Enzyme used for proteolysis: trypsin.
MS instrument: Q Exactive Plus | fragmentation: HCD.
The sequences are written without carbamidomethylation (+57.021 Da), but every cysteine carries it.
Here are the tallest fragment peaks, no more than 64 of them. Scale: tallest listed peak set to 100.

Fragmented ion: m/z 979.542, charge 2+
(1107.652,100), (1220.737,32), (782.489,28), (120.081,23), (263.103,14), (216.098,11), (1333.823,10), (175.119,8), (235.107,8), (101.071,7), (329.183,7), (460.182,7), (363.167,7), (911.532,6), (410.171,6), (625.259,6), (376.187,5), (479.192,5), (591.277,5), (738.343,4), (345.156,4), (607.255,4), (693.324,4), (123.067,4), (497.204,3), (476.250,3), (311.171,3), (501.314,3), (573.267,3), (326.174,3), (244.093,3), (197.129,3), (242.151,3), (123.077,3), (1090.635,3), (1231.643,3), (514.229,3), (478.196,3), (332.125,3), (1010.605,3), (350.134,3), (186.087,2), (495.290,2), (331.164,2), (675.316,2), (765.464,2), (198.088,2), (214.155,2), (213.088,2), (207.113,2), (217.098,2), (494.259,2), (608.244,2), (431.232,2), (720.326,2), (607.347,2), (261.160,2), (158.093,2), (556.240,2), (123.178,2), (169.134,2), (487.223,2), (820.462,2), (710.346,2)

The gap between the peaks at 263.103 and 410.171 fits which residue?
They sit 147.068 apart, and that matches phenylalanine (F) (residue mass 147.068).

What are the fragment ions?
  175.119 y1+ +R
  501.314 y4+ +NVI
  782.489 y7+ +PAI
  911.532 y8+ +E
  1010.605 y9+ +V
  1107.652 y10+ +P
  1220.737 y11+ +L
  1333.823 y12+ +I
  263.103 b2+ +FD
  410.171 b3+ +F
  497.204 b4+ +S
  625.259 b5+ +Q
  738.343 b6+ +I
  158.093 y1-NH3+
  765.464 y7-NH3+
  1090.635 y10-NH3+
  479.192 b4-H2O+
  607.255 b5-H2O+
  235.107 a2+
  710.346 a6+
  169.134 PV-CO internal
  197.129 PV internal
  198.088 SQ-H2O internal
  214.155 QI-CO internal
  216.098 SQ internal
  242.151 QI internal
  311.171 SQI-H2O internal
  326.174 PVE internal
  329.183 SQI internal
  332.125 DFS-H2O internal
  345.156 FSQ-H2O internal
  350.134 DFS internal
  363.167 FSQ internal
  476.250 FSQI internal
  478.196 DFSQ internal
  494.259 PVEPA internal
  495.290 PAINV internal
  607.347 PVEPAI internal
  101.071 Imm-Q
  120.081 Imm-F

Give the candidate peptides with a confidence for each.
FDFSQILPVEPAINVIR (firm, 99%)